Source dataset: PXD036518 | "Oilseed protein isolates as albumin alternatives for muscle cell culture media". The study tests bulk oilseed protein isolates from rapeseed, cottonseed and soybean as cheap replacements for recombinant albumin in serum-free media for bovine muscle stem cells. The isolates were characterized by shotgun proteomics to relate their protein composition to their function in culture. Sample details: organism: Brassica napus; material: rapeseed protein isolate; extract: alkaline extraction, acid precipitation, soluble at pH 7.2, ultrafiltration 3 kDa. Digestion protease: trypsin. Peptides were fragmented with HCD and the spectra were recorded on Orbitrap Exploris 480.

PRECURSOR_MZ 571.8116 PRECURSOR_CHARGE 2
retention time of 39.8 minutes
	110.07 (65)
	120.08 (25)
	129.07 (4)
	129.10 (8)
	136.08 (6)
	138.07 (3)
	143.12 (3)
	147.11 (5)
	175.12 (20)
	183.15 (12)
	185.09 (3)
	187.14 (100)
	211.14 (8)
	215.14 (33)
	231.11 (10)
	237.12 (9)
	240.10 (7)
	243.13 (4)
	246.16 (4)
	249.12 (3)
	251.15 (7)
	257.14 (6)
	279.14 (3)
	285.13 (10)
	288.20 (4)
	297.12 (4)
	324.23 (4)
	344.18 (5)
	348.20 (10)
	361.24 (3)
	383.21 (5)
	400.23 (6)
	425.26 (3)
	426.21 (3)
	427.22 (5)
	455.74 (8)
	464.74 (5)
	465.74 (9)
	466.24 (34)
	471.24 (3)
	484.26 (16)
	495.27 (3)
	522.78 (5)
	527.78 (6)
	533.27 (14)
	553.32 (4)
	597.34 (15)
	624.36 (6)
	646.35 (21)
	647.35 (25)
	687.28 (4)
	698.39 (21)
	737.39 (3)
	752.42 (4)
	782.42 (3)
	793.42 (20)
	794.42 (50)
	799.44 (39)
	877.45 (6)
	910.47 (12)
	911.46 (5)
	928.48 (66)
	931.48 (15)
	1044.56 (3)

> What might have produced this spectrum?
TLETTLTHAR
Conf.: 0.99
Runners-up: -

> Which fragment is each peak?
175.12 y1 | 246.16 y2 | 383.21 y3 | 484.26 y4 | 597.34 y5 | 698.39 y6 | 799.44 y7 | 400.23 y7^2 | 928.48 y8 | 464.74 y8^2 | 215.14 b2 | 344.18 b3 | 782.42 y7-17 | 910.47 y8-18 | 911.46 y8-17 | 455.74 y8-18^2 | 427.22 b4-18 | 187.14 a2 | 243.13 int LE | 110.07 immonium H